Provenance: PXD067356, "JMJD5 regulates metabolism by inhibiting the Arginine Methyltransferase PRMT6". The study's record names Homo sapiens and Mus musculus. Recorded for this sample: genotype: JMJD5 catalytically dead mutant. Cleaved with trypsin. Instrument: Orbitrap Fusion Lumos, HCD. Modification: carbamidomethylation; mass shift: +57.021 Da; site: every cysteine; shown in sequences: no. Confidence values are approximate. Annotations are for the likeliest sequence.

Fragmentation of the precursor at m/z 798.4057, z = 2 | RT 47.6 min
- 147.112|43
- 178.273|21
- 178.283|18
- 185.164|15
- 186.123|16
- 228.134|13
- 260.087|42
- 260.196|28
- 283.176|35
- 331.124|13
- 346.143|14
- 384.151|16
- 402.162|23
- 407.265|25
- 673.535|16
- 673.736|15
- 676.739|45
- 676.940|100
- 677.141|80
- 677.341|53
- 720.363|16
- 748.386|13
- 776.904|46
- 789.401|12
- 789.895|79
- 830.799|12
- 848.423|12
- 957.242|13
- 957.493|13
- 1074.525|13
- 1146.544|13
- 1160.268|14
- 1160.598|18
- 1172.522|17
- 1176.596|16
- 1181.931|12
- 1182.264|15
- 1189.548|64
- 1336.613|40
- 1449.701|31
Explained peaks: 147.11 y1 | 260.20 y2 | 407.27 y3 | 748.39 y6 | 720.36 y12^2 | 228.13 b2 | 848.42 b7 | 1074.53 b9 | 1189.55 b10 | 1336.61 b11 | 1449.70 b12 | 1172.52 b10-NH3 | 789.40 prec-H2O^2 | 789.90 prec-NH3^2
Possible peptides: {"[Carbamyl]-IAEFSRTPEDFLK": "80%"}